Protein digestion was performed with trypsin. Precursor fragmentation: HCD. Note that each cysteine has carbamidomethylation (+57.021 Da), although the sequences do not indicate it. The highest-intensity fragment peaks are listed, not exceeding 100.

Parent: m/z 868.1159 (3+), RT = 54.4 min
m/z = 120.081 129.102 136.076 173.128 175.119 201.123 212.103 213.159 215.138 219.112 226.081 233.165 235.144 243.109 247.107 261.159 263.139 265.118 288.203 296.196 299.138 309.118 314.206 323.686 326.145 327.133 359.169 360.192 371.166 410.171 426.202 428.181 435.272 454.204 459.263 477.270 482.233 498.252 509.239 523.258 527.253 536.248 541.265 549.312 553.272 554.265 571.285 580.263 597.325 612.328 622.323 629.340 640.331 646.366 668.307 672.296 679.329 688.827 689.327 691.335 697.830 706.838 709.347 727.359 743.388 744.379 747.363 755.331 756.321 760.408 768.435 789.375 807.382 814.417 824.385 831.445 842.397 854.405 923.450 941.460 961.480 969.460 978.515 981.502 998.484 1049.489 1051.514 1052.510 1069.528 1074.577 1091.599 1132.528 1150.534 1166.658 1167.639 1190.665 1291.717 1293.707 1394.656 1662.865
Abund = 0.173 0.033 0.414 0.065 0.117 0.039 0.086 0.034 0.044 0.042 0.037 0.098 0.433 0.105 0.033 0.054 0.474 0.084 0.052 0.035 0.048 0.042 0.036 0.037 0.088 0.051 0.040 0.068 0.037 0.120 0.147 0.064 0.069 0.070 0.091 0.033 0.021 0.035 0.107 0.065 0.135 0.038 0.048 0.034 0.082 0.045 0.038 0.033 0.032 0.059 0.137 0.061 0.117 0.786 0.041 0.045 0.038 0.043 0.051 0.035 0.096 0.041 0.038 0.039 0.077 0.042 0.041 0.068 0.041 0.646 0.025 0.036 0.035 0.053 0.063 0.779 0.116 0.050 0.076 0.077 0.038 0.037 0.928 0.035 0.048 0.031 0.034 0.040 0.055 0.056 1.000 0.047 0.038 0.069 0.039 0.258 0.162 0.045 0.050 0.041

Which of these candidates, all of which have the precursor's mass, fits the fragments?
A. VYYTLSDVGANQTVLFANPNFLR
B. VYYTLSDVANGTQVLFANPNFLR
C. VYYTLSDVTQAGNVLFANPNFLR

Option A. The matched b and y ions number 21 for A, 18 for B and 18 for C.

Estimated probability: 0.99
Fragment assignments: 120.081 imm(F), 136.076 imm(Y), 173.128 internal LS-CO, 175.119 y1+, 201.123 internal LS, 212.103 internal NP, 213.159 internal VL, 215.138 internal TL, 219.112 internal FA, 233.165 internal LF-CO, 235.144 a2+, 243.109 internal NQ, 247.107 internal YT-H2O, 261.159 internal LF, 263.139 b2+, 265.118 internal YT, 288.203 y2+, 296.196 internal TVL-H2O, 299.138 internal YY-CO, 314.206 internal TVL, 323.686 y5++, 326.145 internal NPN, 327.133 internal YY, 359.169 internal PNF, 371.166 internal GANQ, 410.171 internal YYT-H2O, 426.202 b3+, 428.181 internal YYT, 435.272 y3+, 509.239 b4-H2O+, 527.253 b4+, 541.265 internal YYTL, 549.312 y4+, 622.323 b5-H2O+, 629.340 y5-NH3+, 640.331 b5+, 646.366 y5+, 709.347 b6-H2O+, 727.359 b6+, 743.388 y6-NH3+, 760.408 y6+, 814.417 y7-NH3+, 824.385 b7-H2O+, 831.445 y7+, 842.397 b7+, 923.450 b8-H2O+, 941.460 b8+, 961.480 y8-NH3+, 978.515 y8+, 998.484 b9+, 1051.514 b10-H2O+, 1052.510 b10-H2O+ 13C, 1069.528 b10+, 1074.577 y9-NH3+, 1091.599 y9+, 1190.665 y10+, 1291.717 y11+, 1394.656 b13-H2O+